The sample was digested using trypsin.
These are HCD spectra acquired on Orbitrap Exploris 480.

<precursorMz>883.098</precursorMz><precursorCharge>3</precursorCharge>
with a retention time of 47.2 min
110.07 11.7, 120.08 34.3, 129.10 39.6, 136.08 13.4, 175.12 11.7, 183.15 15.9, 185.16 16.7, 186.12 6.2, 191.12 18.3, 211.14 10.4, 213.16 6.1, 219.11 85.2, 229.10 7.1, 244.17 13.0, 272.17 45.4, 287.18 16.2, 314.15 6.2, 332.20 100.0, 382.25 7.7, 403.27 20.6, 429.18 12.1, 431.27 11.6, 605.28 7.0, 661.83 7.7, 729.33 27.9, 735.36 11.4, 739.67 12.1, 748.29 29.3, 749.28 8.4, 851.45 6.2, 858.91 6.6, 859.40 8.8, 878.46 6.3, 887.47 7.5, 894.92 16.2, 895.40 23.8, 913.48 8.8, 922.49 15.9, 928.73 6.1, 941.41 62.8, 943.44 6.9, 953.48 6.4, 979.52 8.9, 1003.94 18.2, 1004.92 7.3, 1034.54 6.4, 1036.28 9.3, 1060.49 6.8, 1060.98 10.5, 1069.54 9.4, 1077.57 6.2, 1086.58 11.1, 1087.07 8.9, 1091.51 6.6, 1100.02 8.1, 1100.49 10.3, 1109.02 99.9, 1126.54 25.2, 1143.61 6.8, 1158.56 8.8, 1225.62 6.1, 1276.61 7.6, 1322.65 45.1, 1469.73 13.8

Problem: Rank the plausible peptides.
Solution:
  FALVPLCDGFDFPVGKPDGNGYYR [very strong, 99%]

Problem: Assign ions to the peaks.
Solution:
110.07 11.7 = ?, 120.08 34.3 = imm. F, 129.10 39.6 = ?, 136.08 13.4 = imm. Y, 175.12 11.7 = y1, 183.15 15.9 = internal PL-CO, 185.16 16.7 = internal LV-CO, 186.12 6.2 = internal GK, 191.12 18.3 = a2, 211.14 10.4 = internal PL, 213.16 6.1 = internal LV, 219.11 85.2 = b2, 229.10 7.1 = ?, 244.17 13.0 = ?, 272.17 45.4 = ?, 287.18 16.2 = ?, 314.15 6.2 = internal PLC, 332.20 100.0 = b3, 382.25 7.7 = internal PVGK, 403.27 20.6 = a4, 429.18 12.1 = internal PLCD, 431.27 11.6 = b4, 605.28 7.0 = ?, 661.83 7.7 = y12²⁺, 729.33 27.9 = y6, 735.36 11.4 = y13²⁺, 739.67 12.1 = ?, 748.29 29.3 = ?, 749.28 8.4 = ?, 851.45 6.2 = ?, 858.91 6.6 = ?, 859.40 8.8 = ?, 878.46 6.3 = ?, 887.47 7.5 = ?, 894.92 16.2 = y16²⁺, 895.40 23.8 = ?, 913.48 8.8 = ?, 922.49 15.9 = ?, 928.73 6.1 = ?, 941.41 62.8 = y8, 943.44 6.9 = y17-H2O²⁺, 953.48 6.4 = ?, 979.52 8.9 = ?, 1003.94 18.2 = y18²⁺, 1004.92 7.3 = ?, 1034.54 6.4 = ?, 1036.28 9.3 = ?, 1060.49 6.8 = y19²⁺, 1060.98 10.5 = ?, 1069.54 9.4 = ?, 1077.57 6.2 = ?, 1086.58 11.1 = ?, 1087.07 8.9 = ?, 1091.51 6.6 = ?, 1100.02 8.1 = y20-H2O²⁺, 1100.49 10.3 = y20-NH3²⁺, 1109.02 99.9 = y20²⁺, 1126.54 25.2 = y10, 1143.61 6.8 = ?, 1158.56 8.8 = y21²⁺, 1225.62 6.1 = y11, 1276.61 7.6 = ?, 1322.65 45.1 = y12, 1469.73 13.8 = y13

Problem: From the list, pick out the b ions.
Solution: b2, b3 and b4.

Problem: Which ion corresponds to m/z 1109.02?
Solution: The m/z 1109.02 peak is y20²⁺, meaning the last 20 residues (PLCDGFDFPVGKPDGNGYYR), charge 2+.